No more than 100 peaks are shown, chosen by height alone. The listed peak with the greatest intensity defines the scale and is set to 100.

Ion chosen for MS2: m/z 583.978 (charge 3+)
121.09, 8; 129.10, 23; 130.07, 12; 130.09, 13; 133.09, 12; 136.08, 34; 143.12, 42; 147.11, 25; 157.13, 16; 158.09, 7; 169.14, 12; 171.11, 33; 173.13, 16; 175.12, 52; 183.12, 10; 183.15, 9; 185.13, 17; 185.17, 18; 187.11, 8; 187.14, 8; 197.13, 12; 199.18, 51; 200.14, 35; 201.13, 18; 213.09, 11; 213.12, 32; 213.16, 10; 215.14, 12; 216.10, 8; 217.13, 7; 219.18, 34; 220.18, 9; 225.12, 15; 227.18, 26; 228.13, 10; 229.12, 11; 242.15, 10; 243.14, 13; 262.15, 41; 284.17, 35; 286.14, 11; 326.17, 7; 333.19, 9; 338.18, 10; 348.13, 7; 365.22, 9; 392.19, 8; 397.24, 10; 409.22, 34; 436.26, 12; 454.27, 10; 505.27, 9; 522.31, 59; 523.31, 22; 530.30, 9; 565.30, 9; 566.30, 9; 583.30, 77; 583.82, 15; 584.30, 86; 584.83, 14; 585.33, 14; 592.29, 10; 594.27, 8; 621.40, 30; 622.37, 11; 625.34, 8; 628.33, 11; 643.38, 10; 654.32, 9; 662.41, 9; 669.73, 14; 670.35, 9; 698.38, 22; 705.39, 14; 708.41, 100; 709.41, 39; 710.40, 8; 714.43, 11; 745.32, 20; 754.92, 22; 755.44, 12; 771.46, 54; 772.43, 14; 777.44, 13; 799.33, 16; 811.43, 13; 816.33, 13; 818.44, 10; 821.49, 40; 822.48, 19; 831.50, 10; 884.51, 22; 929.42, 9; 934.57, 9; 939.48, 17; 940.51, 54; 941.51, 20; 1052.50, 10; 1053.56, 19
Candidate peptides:
- GLGTDE(cam)DAIISVLAYR (prob. 20%)
- GLGTD(cam)EDAIISVLAYR (prob. 15%)
- (cam)-GLGTDEDAIISVLAYR (prob. 15%)
- GLGTDED(cam)AIISVLAYR (prob. 15%)
These differ only in where the modification sits.
Assigned peaks for the first candidate: 175.12 [y1], 338.18 [y2], 409.22 [y3], 522.31 [y4], 708.41 [y6], 821.49 [y7], 934.57 [y8], 171.11 [b2], 228.13 [b3], 745.32 [b7], 816.33 [b8], 929.42 [b9], 158.09 [y1-NH3], 392.19 [y3-NH3], 505.27 [y4-NH3], 143.12 [a2], 200.14 [a3], 136.08 [Imm-Y], 523.31 [y4+i], 709.41 [y6+i]

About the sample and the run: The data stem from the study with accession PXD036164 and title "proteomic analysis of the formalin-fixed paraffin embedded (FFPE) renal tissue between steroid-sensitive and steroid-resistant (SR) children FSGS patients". The biological source of the sample is Homo sapiens. Sample details: material: kidney biopsy, formalin-fixed paraffin-embedded; clinical group: focal segmental glomerulosclerosis (children). Protease: trypsin. Run on Q Exactive HF, fragmented with HCD.